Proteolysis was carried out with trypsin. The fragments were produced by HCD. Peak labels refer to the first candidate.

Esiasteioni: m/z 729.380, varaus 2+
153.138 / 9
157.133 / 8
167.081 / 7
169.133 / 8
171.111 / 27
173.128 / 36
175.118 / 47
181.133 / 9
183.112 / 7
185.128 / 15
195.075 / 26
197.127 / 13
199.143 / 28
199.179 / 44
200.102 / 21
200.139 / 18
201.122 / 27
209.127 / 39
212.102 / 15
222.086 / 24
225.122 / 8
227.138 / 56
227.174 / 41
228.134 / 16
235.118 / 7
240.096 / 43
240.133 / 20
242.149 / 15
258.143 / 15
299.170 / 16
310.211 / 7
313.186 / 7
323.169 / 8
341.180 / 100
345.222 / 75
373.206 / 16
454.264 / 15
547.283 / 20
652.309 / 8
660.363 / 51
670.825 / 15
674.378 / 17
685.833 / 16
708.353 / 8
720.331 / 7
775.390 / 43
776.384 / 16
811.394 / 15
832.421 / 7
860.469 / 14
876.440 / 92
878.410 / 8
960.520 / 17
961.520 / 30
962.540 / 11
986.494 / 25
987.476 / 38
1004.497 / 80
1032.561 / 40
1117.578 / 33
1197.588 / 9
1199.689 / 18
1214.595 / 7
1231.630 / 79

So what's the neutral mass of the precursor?
In daltons, 1456.745, from (m/z − 1.00728) × 2.

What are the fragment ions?
GL internal 171.111, LS-28 internal 173.128, y1 175.118, LS-18 internal 183.112, a2 199.143, NL-28 internal 200.139, LS internal 201.122, b2-18 209.127, b2 227.138, NL internal 228.134, LQ internal 242.149, ANL internal 299.170, a3 313.186, b3-18 323.169, b3 341.180, y3 345.222, b4 454.264, y5 547.283, y6 660.363, y7 775.390, y8 876.440, y9-18 986.494, y9-17 987.476, y9 1004.497, y10 1117.578, y11-17 1214.595, y11 1231.630

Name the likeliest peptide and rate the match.
(+42.01)-IANLQTDLSDGLR
Certainty: confident
Other possibilities: none in contention

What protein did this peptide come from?
Filamin-A (FLNA, P21333), residues 64 to 76.